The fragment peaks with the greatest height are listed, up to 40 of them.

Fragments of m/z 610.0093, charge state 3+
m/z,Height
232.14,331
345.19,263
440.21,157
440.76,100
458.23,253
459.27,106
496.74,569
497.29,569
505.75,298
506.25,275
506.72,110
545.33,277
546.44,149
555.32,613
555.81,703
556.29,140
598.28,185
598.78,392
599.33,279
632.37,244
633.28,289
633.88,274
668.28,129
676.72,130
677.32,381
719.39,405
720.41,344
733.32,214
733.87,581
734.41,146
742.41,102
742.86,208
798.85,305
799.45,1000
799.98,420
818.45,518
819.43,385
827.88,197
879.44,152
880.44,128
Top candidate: (tmtpro)-GTFAESIVSSSLLGR, probability 99%
Mods: a TMTpro tag on the N-terminus; Error: -0.1 ppm; Bonds covered: 8 of 14; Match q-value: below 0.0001; Protein: Phosphomannomutase (KY5_5049c, A0A291QEX6); Protein's organism: Streptomyces formicae; Order not fixed by the main ion series: T2-I7, G14-R15
Ions assigned:
y(2)+	232.14
y(3)+	345.19
y(4)+	458.23
y(5)+	545.33
y(6)+	632.37
y(7)+	719.39
y(8)+	818.45
y(14)++	733.87
b(7)++	505.75
b(8)++	555.81
b(9)++	598.78
b(12)++	742.86
b(13)++	798.85
b(6)-H2O+	879.44
b(7)-H2O++	496.74
b(10)-H2O++	633.28
y(4)+ 13C	459.27

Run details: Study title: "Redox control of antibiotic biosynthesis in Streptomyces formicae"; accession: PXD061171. The biological source of the sample is Streptomyces formicae. Proteins were subjected to digestion with trypsin. Tandem mass spectra were obtained on Orbitrap Eclipse by means of CID fragmentation. MS2 resolution: low (0.5 m/z tolerance).